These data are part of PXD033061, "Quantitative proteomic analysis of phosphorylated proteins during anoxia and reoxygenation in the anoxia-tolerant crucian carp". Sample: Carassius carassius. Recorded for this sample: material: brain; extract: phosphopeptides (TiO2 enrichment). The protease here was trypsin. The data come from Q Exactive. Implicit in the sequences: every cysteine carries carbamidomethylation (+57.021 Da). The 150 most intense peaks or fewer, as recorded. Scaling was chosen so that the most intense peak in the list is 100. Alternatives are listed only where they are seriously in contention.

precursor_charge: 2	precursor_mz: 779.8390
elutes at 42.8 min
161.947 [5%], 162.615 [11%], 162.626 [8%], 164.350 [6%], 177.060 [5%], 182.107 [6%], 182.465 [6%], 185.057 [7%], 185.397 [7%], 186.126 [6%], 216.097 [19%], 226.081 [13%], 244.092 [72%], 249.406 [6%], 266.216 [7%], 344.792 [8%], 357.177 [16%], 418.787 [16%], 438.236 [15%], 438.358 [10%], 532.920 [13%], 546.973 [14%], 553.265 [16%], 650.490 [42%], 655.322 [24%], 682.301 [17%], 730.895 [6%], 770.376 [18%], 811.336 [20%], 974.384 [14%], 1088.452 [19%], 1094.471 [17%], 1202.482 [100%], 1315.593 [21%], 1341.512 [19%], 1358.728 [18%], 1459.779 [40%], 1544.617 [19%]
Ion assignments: 438.236 (y3 +YQK), 553.265 (y4 +D), 682.301 (y5 +E), 811.336 (y6 +E), 1088.452 (y8 +NY), 1202.482 (y9 +N), 1315.593 (y10 +I), 244.092 (b2 +NE), 357.177 (b3 +I), 226.081 (b2-18), 216.097 (a2)
Match: NEINNYEEDYQK
Match confidence: almost certain
Alternative assignments: nothing close
Monoisotopic mass: 1557.6583 Da
Mass error: +3.3 ppm
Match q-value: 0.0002
Neutral mass: 1557.663 Da